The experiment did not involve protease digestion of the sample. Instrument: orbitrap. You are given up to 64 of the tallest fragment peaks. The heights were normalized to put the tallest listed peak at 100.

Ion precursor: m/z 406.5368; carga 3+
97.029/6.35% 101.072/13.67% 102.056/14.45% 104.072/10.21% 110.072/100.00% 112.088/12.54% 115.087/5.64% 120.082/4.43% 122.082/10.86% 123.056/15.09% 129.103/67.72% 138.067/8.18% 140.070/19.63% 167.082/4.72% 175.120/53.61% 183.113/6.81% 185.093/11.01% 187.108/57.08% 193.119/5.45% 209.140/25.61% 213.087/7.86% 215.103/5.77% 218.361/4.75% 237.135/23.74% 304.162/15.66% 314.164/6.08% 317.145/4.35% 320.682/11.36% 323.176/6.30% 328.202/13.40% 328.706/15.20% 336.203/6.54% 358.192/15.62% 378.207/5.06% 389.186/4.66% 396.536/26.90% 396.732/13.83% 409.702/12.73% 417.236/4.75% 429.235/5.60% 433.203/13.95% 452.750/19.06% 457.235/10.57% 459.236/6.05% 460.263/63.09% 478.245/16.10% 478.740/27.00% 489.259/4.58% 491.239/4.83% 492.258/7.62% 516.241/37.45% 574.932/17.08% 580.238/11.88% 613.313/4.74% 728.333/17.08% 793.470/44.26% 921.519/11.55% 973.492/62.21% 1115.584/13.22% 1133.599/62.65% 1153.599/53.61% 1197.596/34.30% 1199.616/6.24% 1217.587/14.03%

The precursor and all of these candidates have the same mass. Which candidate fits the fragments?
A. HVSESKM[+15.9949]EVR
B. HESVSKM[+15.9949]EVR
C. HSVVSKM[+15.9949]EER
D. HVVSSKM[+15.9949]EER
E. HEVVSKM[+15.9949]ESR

Best fit: D

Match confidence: 99%
Peak assignments:
175.120	y1
304.162	y2
433.203	y3
580.238	y4
491.239	y8^2+
237.135	b2
336.203	b3
516.241	y4-CH4SO
389.186	y6-H2O^2+
459.236	y8-CH4SO^2+
492.258	b5-H2O
209.140	a2
102.056	immonium E
110.072	immonium H
112.088	immonium R-NH3